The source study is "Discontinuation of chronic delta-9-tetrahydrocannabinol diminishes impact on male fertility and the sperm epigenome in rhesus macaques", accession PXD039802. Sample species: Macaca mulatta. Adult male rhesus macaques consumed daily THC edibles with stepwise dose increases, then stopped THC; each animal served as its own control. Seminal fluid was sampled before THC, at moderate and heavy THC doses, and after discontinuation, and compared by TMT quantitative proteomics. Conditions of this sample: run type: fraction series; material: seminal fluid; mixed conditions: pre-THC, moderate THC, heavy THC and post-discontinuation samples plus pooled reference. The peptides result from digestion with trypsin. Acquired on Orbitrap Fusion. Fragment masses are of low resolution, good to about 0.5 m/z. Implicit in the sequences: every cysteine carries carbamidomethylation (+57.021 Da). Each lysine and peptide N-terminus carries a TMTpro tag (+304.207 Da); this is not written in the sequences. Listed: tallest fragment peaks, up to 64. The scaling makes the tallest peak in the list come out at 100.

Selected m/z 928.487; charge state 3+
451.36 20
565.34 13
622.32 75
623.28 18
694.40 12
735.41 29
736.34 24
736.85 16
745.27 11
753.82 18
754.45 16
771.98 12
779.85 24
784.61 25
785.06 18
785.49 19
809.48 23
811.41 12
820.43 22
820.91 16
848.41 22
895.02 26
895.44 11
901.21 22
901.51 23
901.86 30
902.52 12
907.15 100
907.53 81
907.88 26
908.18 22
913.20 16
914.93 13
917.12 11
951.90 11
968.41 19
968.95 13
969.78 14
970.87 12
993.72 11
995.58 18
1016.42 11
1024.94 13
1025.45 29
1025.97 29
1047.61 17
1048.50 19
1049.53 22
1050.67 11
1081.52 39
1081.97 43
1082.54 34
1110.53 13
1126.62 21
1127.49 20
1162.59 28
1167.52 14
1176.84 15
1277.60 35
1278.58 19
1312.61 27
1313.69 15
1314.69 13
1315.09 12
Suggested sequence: QTWTVQNN[+0.9840]GHSVMM[+15.9949]LLGNK - fairly confident, 95%
Calculated monoisotopic mass: 2782.4392 Da | Share of listed intensity explained: 39% | Bond coverage: 12 of 18 | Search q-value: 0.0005 | Observed mass: 2782.439 Da | Residues whose order the peaks leave open: Q1-Q6, G9-H10
Fragment matches:
451.36 20 y1
565.34 13 y2
622.32 75 y3
623.28 18 y3 M+1
694.40 12 n/a
735.41 29 y4
736.34 24 n/a
736.85 16 b10^2
745.27 11 n/a
753.82 18 y11^2
754.45 16 n/a
771.98 12 n/a
779.85 24 b11^2
784.61 25 n/a
785.06 18 n/a
785.49 19 n/a
809.48 23 n/a
811.41 12 y12^2
820.43 22 n/a
820.91 16 n/a
848.41 22 y5
895.02 26 b13^2
895.44 11 n/a
901.21 22 n/a
901.51 23 n/a
901.86 30 n/a
902.52 12 n/a
907.15 100 n/a
907.53 81 n/a
907.88 26 n/a
908.18 22 n/a
913.20 16 n/a
914.93 13 n/a
917.12 11 n/a
951.90 11 n/a
968.41 19 b14^2
968.95 13 n/a
969.78 14 n/a
970.87 12 n/a
993.72 11 n/a
995.58 18 y6
1016.42 11 n/a
1024.94 13 n/a
1025.45 29 b15^2
1025.97 29 n/a
1047.61 17 n/a
1048.50 19 b6
1049.53 22 n/a
1050.67 11 n/a
1081.52 39 n/a
1081.97 43 b16^2
1082.54 34 n/a
1110.53 13 b17^2
1126.62 21 y7
1127.49 20 n/a
1162.59 28 b7
1167.52 14 n/a
1176.84 15 n/a
1277.60 35 b8
1278.58 19 b8 M+1
1312.61 27 y9
1313.69 15 y9 M+1
1314.69 13 n/a
1315.09 12 n/a